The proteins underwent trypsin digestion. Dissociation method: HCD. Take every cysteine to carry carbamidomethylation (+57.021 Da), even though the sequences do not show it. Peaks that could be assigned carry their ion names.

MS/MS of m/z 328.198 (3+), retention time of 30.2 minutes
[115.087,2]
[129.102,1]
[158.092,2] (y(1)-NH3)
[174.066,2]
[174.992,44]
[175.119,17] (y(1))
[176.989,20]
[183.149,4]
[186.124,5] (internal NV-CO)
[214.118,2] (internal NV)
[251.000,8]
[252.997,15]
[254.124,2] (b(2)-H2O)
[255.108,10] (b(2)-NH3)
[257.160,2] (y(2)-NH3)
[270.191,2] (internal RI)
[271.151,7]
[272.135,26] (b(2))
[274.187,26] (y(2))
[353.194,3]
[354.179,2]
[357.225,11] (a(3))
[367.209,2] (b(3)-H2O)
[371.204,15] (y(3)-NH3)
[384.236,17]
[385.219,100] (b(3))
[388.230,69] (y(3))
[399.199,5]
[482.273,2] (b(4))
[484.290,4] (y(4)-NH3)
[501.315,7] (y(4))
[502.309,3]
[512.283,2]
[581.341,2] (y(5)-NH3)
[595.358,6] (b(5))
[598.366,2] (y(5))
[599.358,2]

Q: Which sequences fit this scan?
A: N[+0.9840]RIPLNVR [0.99]